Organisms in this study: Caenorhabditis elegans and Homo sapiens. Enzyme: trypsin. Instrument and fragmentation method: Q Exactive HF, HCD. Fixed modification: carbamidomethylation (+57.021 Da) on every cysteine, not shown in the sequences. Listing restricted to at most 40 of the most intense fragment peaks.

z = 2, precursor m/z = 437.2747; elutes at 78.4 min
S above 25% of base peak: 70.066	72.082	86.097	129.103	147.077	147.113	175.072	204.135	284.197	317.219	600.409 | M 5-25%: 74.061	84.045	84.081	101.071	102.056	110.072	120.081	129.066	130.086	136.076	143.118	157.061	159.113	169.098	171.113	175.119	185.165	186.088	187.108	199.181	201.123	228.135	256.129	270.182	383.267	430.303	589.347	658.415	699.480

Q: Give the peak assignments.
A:
* 72.082 = immonium V
* 84.081 = immonium K-NH3
* 86.097 = immonium L/I
* 129.103 = y1-H2O
* 130.086 = y1-NH3
* 143.118 = internal GI-CO
* 147.077 = a2
* 147.113 = y1
* 157.061 = b2-H2O
* 171.113 = internal GI
* 175.072 = b2
* 187.108 = y2-NH3
* 204.135 = y2
* 256.129 = b3-H2O
* 270.182 = internal VGI
* 284.197 = internal GII
* 317.219 = y3
* 383.267 = internal VGII
* 430.303 = y4
* 600.409 = y6
* 699.480 = y7

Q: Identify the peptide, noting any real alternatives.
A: SSVGIIIGK (0.99)

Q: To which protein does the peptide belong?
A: K Homology domain-containing protein (fubl-1, Q17936, Caenorhabditis elegans), residues 258 to 266.

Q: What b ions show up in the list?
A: b2.